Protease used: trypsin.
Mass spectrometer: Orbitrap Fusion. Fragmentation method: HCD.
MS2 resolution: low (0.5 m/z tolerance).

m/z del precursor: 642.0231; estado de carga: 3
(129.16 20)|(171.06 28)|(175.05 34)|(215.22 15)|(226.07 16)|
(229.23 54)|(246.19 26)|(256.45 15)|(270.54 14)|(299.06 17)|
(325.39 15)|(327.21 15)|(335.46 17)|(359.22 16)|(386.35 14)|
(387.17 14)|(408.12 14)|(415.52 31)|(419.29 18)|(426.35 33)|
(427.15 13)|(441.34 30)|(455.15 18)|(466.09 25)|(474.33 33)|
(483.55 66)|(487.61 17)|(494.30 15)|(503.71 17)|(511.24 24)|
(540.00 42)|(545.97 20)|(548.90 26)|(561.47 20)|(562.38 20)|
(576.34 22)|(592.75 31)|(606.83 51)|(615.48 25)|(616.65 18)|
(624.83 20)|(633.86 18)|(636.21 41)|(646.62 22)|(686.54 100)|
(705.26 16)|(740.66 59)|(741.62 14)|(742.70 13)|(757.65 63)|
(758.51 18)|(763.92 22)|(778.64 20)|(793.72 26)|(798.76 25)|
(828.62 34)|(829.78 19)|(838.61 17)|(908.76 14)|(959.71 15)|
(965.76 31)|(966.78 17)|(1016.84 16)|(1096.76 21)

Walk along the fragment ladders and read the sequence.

Precursor m/z 642.0231, charge 3+, neutral mass 1923.047 Da.

y-ion ladder, read starting at the C-terminus, from H2O plus a proton (19.018):
y1 175.05: +156.03 = R
y2 246.19: +71.14 = A
y3 359.22: +113.03 = L/I
y4 487.61: +128.39 = K/Q
y5 615.48: +127.87 = K/Q
y6 686.54: +71.06 = A
y7 757.65: +71.11 = A
y8 828.62: +70.97 = A
y9 959.71: +131.09 = M
y10 1016.84: +57.13 = G
Difference between MH+ and the last y ion: 907.21 = a stretch of undetermined residues

b series (read from the N-terminus; start 1.007, a proton):
b2 256.45: +255.44 = tentatively R + V, order unknown
b3 327.21: +70.76 = A
b4 426.35: +99.14 = V
b? 740.66: +314.31 = tentatively K/Q + W, order unknown
b? 908.76: +168.10 = tentatively A + P, order unknown
b? 965.76: +57.00 = G
b? 1096.76: +131.00 = M

Sequence with mass gaps: [255.44 Da]AV[314.31 Da][168.10 Da]GMAAA(K/Q)(K/Q)LAR. Mass does not tell L from I, so L stands for either.

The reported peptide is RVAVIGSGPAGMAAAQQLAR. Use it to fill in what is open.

RV weighs 255.170, for the gap of 255.44.
IGSG weighs 314.159, for the gap of 314.31.
PA weighs 168.090, for the gap of 168.10.
The whole peptide comes to 1923.047 Da, against 1923.047 measured.

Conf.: 0.99
Ion assignments:
- y1, 175.05
- y2, 246.19
- b2, 256.45
- b5^2+, 270.54
- b6^2+, 299.06
- b3, 327.21
- y3, 359.22
- b9^2+, 419.29
- b4, 426.35
- b10^2+, 455.15
- b11^2+, 483.55
- y4, 487.61
- b12-H2O^2+, 540.00
- b12^2+, 548.90
- y12^2+, 592.75
- y5, 615.48
- prec-H2O^3+, 636.21
- b15-H2O^2+, 646.62
- y6, 686.54
- b8, 740.66
- b8 13C, 741.62
- y7, 757.65
- y7 13C, 758.51
- y8, 828.62
- y8 13C, 829.78
- b10, 908.76
- y9, 959.71
- b11, 965.76
- b11 13C, 966.78
- y10, 1016.84
- b12, 1096.76